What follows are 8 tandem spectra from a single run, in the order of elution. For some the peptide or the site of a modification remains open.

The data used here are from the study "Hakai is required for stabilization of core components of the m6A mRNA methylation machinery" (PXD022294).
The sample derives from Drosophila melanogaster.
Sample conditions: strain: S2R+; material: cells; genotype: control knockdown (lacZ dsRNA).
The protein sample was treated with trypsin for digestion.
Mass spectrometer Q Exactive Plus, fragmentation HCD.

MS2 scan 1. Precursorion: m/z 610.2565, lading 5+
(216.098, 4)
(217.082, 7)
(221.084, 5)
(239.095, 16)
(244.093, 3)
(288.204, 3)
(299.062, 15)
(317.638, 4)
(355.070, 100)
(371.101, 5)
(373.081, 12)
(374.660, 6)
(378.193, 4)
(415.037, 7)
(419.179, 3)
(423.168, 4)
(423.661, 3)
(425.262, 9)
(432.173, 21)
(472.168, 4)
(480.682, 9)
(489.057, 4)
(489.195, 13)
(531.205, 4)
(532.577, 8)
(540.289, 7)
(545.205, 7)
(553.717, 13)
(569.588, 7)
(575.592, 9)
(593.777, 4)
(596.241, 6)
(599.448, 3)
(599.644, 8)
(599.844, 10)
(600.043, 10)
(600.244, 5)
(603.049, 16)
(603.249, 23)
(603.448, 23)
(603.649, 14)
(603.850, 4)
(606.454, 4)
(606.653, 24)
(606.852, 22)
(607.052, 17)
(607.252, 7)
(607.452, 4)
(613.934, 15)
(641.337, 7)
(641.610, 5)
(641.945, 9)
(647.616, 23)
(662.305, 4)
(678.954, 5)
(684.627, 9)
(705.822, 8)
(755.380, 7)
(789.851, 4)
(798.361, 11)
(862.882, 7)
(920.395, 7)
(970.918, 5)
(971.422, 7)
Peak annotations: y2 +IR 288.204, y3 +H 425.262, y4 +D 540.289, y5 +T 641.337, y6 +N 755.380, y6++ 378.193, y10++ 593.777, y11++ +H 662.305, y12++ +S 705.822, y14++ +GQ 798.361, y14+++ 532.577, y15++ +E 862.882, y15+++ 575.592, y16++ +D 920.395, y16+++ 613.934, y17++ +T 970.918, y17+++ 647.616, b4 419.179, b6++ +TN 317.638, b7++ +N 374.660, b8++ +D 432.173, b9++ +N 489.195, b10++ +E 553.717, y14-NH3++ 789.851, b8-H2O++ 423.168, b8-NH3++ 423.661, b9-NH3++ 480.682, b10-NH3++ 545.205, parent-H2O^5 606.454, parent-NH3^5 606.653, parent-NH3^5 13C 606.852, parent-NH3^5 13C2 607.052, parent-NH3^5 13C3 607.252, y17++ 13C 971.422
Candidates:
1. GSHHTNNDNETDEGQSHSTNENTDHIR at M+1 [99%]
Chemical formula: C117H176N44O53 | Protein's organism: Drosophila melanogaster

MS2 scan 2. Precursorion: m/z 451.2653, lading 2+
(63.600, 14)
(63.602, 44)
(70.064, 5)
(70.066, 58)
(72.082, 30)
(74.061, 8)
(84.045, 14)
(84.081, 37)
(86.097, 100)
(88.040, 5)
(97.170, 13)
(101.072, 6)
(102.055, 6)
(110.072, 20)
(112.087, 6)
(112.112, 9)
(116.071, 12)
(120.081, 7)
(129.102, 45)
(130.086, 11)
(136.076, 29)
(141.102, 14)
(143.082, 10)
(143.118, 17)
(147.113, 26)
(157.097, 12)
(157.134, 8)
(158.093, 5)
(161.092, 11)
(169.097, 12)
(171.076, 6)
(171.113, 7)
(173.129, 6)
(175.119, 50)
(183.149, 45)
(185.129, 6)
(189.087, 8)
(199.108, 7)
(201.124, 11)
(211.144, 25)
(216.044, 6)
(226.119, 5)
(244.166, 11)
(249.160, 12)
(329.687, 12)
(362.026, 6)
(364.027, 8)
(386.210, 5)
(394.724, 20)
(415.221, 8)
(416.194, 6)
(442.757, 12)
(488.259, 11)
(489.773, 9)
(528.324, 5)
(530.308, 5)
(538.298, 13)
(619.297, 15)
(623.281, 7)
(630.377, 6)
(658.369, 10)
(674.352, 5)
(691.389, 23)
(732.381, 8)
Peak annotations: y1 +K 147.113, y2 +P 244.166, y4 +RQ 528.324, y5 +Y 691.389, b2 +[Delta:H(2)C(2)]-LA 211.144, b4 +YR 530.308, b5 +Q 658.369, b5++ 329.687, y1-H2O 129.102, y1-NH3 130.086, a1 112.112, a2 183.149, a5 630.377, parent-NH3++ 442.757, Imm-P 70.066, Imm-Q-NH3 84.045, Imm-K-NH3 84.081, Imm-L/I 86.097, Imm-Q 101.072, Imm-R-NH3 112.087, Imm-Y 136.076
Candidates:
1. [Delta:H(2)C(2)]-LAYRQPK [35%]

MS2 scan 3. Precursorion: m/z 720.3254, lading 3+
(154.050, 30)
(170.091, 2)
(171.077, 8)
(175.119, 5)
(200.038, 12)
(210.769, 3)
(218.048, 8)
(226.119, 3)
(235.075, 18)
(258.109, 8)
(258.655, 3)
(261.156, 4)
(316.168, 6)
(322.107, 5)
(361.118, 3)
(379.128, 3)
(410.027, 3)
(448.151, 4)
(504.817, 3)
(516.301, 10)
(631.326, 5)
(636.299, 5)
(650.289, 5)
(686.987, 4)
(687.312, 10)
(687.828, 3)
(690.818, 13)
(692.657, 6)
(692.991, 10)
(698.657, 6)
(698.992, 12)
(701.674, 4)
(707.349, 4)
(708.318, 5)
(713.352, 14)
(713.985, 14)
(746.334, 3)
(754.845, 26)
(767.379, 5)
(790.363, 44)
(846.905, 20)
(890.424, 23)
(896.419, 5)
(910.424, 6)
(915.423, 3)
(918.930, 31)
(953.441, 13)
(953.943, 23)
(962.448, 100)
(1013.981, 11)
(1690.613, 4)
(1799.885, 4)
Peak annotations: y1 +R 175.119, y4 +GRQ 516.301, y4++ 258.655, y5 +D 631.326, y5++ 316.168, y12++ 690.818, y13++ +Q 754.845, y14++ +A 790.363, y15++ +L 846.905, y16++ +S 890.424, y17++ +G 918.930, y18++ +S 962.448, b2 +SM[Oxidation] 235.075, b3 +S 322.107, b4 +G 379.128, b7 +SLA 650.289, y13-NH3++ 746.334, y17-NH3++ 910.424, y18-H2O++ 953.441, y18-NH3++ 953.943, b2-CH4SO 171.077, b3-CH4SO 258.109, b4-H2O 361.118, b5-H2O 448.151, parent-CH4SO+++ 698.657, parent-H2O+++ 713.985, parent-CH4SO+++ 13C 698.992
Candidates:
1. SM[Oxidation]SGSLAQAQNASYDDGRQR at M+1 [99%]
Chemical formula: C84H136N30O35S | Protein's organism: Drosophila melanogaster

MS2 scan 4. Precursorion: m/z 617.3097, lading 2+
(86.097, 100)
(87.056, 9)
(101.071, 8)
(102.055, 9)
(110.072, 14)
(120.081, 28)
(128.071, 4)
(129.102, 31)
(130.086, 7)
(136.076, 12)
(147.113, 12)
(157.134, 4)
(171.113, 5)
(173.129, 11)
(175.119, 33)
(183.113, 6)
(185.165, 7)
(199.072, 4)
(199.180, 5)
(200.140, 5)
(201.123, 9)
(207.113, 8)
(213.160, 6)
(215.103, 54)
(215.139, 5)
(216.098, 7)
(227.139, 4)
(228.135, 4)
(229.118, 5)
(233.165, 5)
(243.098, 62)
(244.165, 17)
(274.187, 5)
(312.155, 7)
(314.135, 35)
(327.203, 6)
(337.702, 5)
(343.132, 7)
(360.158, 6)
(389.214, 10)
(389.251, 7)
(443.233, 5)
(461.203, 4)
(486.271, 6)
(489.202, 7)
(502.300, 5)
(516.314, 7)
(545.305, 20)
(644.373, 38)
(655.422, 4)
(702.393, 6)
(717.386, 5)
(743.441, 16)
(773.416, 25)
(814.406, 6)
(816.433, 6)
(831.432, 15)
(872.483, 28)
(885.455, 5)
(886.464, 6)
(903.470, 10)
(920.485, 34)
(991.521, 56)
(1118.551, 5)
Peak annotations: y1 +R 175.119, y2 +V 274.187, y4 +EI 516.314, y5 +Q 644.373, y6 +E 773.416, y7 +F 920.485, y8 +A 991.521, b2 +[Delta:H(2)C(2)]-SE 243.098, b3 +A 314.135, b4 +F 461.203, a2 215.103, int(IV-CO) 185.165, int(IV) 213.160, Imm-L/I 86.097, Imm-Q 101.071, Imm-E 102.055, Imm-F 120.081
Candidates:
1. [Delta:H(2)C(2)]-SEAFEQEIVR [70%]

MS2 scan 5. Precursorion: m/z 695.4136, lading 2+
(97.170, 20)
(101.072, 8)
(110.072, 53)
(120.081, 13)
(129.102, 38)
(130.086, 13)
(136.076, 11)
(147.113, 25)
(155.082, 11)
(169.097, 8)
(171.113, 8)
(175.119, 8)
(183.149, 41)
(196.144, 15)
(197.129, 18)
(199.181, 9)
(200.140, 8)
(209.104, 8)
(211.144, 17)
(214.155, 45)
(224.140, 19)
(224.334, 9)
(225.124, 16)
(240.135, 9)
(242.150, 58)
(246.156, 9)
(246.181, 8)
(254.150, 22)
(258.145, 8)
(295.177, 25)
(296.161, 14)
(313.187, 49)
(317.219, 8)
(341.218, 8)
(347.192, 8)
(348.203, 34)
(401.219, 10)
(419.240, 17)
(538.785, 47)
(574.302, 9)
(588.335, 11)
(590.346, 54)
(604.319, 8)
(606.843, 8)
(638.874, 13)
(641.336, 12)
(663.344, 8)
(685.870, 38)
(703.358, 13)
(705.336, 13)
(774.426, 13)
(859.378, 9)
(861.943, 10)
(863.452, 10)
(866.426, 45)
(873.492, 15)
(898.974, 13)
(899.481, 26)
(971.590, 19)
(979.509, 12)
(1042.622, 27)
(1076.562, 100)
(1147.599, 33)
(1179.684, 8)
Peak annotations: y1 +K 147.113, y2 +V 246.181, y3 +A 317.219, y10 971.590, y11 +A 1042.622, y12 +H 1179.684, y12++ 590.346, b2 +[Delta:H(2)C(2)]-LA 211.144, b3 +H 348.203, b4 +A 419.240, b6 +NA 604.319, b8 +AV 774.426, b9 +V 873.492, y1-H2O 129.102, y1-NH3 130.086, a2 183.149, int(SAV-H2O) 240.135, int(AAV) 242.150, int(SAV) 258.145, int(AAVV) 341.218, Imm-H 110.072
Candidates:
1. [Delta:H(2)C(2)]-LAHANAAVVLSAVK [40%]

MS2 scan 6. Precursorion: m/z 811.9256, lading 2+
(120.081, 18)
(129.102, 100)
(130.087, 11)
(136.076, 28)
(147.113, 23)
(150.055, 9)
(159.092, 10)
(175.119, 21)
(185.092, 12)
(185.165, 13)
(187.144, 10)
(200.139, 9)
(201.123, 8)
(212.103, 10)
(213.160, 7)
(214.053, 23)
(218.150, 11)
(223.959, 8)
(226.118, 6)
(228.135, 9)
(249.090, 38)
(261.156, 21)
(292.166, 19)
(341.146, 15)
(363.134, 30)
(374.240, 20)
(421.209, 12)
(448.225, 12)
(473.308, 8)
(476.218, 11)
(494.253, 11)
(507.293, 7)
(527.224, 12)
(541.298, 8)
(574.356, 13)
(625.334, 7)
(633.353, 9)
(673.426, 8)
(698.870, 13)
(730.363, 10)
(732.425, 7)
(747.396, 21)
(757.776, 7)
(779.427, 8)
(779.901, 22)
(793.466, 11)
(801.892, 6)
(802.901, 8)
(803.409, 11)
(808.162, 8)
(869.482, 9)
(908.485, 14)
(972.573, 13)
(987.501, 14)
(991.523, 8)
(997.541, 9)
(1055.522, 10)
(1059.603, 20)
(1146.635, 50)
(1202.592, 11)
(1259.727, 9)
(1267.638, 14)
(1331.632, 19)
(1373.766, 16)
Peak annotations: y1 +K 147.113, y2 +N 261.156, y3 +L 374.240, y4 +V 473.308, y5 +T 574.356, y6 +V 673.426, y9 +GEI 972.573, y10 +S 1059.603, y11 +S 1146.635, y12 +L 1259.727, y13 +N 1373.766, b2 +TM[Oxidation] 249.090, b3 +N 363.134, b4 +L 476.218, y1-H2O 129.102, y1-NH3 130.087, b2-CH4SO 185.092, a4 448.225, parent-CH4SO++ 779.427
Candidates:
1. TM[Oxidation]NLSSGEIVTVLNK at M+1 [99%]
Chemical formula: C68H120N18O25S

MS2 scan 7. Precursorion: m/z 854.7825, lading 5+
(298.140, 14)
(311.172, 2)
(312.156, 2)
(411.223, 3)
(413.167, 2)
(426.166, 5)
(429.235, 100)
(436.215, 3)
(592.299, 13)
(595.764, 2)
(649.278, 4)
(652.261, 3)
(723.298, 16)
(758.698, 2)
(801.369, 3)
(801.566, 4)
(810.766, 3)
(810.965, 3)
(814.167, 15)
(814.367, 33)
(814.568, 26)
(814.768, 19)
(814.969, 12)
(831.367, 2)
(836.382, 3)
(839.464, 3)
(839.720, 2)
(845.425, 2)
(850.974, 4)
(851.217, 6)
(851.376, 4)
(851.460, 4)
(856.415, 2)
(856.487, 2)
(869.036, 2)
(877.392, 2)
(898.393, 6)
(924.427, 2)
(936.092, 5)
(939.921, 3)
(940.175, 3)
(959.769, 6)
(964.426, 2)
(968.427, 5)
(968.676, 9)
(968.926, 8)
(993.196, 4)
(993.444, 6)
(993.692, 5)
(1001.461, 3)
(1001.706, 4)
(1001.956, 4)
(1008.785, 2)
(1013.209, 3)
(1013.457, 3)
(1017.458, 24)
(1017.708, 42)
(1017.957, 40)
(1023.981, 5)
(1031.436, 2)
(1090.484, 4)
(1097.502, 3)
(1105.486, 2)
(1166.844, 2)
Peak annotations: y4 436.215, y9 1031.436, y11++ +HE 649.278, y18++ 1105.486, y22+++ 898.393, y23+++ +I 936.092, y24+++ +A 959.769, y25+++ +F 1008.785, y29+++ 1166.844, y34^5 814.167, b13-NH3++ 723.298, parent-NH3^5 850.974, y34^5 13C 814.367, y34^5 13C2 814.568, y34^5 13C3 814.768
Candidates:
1. SNPVDEKTEDEFAIAQM[Oxidation]HEFLEEHKHEFEGFDSSSR at M+2 [55%]

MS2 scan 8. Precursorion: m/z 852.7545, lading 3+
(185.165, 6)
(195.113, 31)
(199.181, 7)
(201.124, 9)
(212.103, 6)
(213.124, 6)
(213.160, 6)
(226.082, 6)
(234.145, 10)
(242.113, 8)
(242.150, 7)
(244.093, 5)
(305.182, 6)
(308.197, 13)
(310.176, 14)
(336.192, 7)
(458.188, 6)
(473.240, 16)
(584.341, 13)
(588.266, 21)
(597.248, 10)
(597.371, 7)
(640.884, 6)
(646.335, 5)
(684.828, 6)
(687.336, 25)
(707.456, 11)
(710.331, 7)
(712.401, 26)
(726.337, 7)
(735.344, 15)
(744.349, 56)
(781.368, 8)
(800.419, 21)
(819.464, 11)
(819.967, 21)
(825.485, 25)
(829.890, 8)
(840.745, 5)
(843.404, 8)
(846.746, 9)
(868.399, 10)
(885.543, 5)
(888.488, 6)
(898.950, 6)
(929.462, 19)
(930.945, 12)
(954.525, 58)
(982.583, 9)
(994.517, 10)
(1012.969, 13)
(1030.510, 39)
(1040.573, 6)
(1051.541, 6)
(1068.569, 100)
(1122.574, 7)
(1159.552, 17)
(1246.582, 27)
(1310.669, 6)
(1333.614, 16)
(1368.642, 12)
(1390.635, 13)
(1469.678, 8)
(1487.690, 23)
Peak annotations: y2 +YK 310.176, y3 +Y 473.240, y4 +D 588.266, y5 +V 687.336, y6 +I 800.419, y7 +E 929.462, y8 +T 1030.510, y9 +E 1159.552, y10 +S 1246.582, y11 +S 1333.614, y12 +G 1390.635, y13 +P 1487.690, y13++ 744.349, b5 597.371, b6 +D 712.401, b7 +L 825.485, b8 +E 954.525, b9 +N 1068.569, y13-H2O 1469.678, y13-H2O++ 735.344, b9-NH3 1051.541, b12-H2O++ 646.335, a9 1040.573, parent-NH3+++ 846.746, int(IV-CO) 185.165, int(NP) 212.103, int(IV) 213.160, int(EN-H2O) 226.082, int(PGS) 242.113, int(EN) 244.093, int(PGSSE) 458.188
Candidates:
1. VRLLDDLENPGSSETEIVDYYK at M+1 [99%]
Chemical formula: C112H175N27O41 | Protein's organism: Drosophila melanogaster